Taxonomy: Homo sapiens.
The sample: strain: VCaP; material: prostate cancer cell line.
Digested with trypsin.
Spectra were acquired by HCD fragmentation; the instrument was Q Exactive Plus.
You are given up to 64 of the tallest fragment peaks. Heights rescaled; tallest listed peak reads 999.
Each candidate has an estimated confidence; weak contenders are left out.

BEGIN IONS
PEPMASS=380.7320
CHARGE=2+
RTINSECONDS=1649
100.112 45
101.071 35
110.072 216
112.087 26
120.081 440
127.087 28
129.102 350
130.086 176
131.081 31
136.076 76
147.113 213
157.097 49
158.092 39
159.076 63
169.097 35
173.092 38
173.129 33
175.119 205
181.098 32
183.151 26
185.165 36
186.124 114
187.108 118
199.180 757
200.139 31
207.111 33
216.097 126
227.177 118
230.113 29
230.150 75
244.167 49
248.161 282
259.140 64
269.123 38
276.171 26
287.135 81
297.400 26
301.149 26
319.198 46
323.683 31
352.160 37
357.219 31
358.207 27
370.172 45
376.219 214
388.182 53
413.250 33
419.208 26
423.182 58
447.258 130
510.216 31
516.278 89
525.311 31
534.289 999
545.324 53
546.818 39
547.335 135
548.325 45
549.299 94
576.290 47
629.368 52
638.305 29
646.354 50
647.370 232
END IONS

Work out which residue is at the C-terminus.
Lysine, written K.

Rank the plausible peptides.
LLSAGATK (confidence 99%)

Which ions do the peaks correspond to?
{"147.113": "y(1)", "248.161": "y(2)", "319.198": "y(3)", "376.219": "y(4)", "447.258": "y(5)", "534.289": "y(6)", "647.370": "y(7)", "227.177": "b(2)", "129.102": "y(1)-H2O", "130.086": "y(1)-NH3", "230.150": "y(2)-H2O", "358.207": "y(4)-H2O", "516.278": "y(6)-H2O", "629.368": "y(7)-H2O", "199.180": "a(2)", "131.081": "internal SA-CO", "159.076": "internal SA", "173.092": "internal AT", "216.097": "internal SAG", "230.113": "internal GAT", "287.135": "internal SAGA", "301.149": "internal AGAT"}